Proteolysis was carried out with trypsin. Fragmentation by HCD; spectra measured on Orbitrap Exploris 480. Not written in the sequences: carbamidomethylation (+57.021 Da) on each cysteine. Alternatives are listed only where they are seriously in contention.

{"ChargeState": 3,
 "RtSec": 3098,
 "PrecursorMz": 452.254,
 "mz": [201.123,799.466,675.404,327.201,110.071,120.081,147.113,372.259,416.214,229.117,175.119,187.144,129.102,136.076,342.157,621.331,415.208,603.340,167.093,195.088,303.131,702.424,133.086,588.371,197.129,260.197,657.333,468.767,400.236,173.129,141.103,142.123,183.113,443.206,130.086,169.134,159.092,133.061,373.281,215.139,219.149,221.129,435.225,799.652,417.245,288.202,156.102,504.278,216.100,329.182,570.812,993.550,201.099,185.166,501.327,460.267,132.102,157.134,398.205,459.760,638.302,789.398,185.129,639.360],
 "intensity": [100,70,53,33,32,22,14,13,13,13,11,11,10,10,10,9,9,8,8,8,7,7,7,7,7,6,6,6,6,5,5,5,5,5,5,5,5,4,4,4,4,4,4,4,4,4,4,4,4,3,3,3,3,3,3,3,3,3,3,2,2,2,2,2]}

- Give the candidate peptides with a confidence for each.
  ITFGHPVVESLR, probability 98%

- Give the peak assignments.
  110.071 is imm. H, 120.081 is imm. F, 175.119 is y1, 187.144 is a2, 197.129 is b2-H2O, 215.139 is b2, 288.202 is y2, 342.157 is internal FGH, 400.236 is y7++, 443.206 is internal TFGH, 459.760 is y8-H2O++, 468.767 is y8++, 504.278 is y4, 570.812 is y10++, 603.340 is y5, 621.331 is y11++, 799.466 is y7, 993.550 is y9